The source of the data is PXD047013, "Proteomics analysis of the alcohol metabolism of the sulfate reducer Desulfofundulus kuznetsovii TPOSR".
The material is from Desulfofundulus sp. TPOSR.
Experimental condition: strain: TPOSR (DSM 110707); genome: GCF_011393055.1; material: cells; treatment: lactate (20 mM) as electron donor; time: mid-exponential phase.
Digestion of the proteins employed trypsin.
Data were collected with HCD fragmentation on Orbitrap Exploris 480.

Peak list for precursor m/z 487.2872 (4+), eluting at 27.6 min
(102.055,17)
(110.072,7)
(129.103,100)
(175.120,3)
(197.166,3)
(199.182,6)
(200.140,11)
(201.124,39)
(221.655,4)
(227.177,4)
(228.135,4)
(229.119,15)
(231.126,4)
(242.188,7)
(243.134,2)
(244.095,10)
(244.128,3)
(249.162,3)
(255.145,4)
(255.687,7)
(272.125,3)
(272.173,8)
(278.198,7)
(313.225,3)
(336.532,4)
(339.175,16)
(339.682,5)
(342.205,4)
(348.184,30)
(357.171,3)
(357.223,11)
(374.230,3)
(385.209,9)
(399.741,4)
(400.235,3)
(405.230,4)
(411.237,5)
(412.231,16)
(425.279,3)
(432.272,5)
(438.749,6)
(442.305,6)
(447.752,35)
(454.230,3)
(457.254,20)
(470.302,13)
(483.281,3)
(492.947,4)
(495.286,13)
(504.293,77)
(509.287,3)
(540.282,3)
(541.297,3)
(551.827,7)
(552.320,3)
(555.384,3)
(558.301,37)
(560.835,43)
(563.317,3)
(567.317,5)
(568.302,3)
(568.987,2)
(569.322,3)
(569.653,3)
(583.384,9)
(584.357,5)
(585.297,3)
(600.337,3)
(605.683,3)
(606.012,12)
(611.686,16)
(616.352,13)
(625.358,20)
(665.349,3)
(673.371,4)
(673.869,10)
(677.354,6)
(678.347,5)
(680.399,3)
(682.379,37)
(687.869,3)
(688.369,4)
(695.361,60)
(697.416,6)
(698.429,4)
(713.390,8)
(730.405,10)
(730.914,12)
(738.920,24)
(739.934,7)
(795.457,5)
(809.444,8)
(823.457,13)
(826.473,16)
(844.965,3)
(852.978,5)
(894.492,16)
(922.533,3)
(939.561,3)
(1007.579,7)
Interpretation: IKDILNELLAKHTGQPR (prob. 0.99)
PTMs: none | Mass error: +4.5 ppm | Intensity explained: 74% | Order not fixed by the main ion series: none
Fragment matches:
  102.055 imm. E
  110.072 imm. H
  175.120 y1
  199.182 internal IL-CO
  200.140 internal AK
  201.124 internal DI-CO
  227.177 internal IL
  228.135 internal LN
  229.119 internal DI
  242.188 b2
  243.134 internal EL
  244.095 internal NE
  255.145 y2-NH3
  272.173 y2
  313.225 internal LAK
  336.532 y9^3
  339.175 y6-H2O^2
  342.205 internal DIL
  348.184 y6^2
  374.230 y10^3
  400.235 y3
  405.230 b7-NH3^2
  412.231 y7^2
  438.749 y8-H2O^2
  442.305 a4
  447.752 y8^2
  457.254 y4
  470.302 b4
  492.947 y13^3
  495.286 y9-H2O^2
  504.293 y9^2
  551.827 y10-H2O^2
  552.320 y10-NH3^2
  558.301 y5
  560.835 y10^2
  568.987 y15^3
  569.322 y15^3 iso1
  569.653 y15^3 iso2
  583.384 b5
  611.686 y16^3
  616.352 y11-H2O^2
  625.358 y11^2
  673.371 y12-H2O^2
  673.869 y12-NH3^2
  677.354 y6-H2O
  680.399 b6-NH3
  682.379 y12^2
  695.361 y6
  730.405 y13-NH3^2
  730.914 y13-NH3^2 iso1
  738.920 y13^2
  795.457 y14^2
  809.444 b7-NH3
  823.457 y7
  826.473 b7
  852.978 y15^2
  894.492 y8
  922.533 b8-NH3
  939.561 b8
  1007.579 y9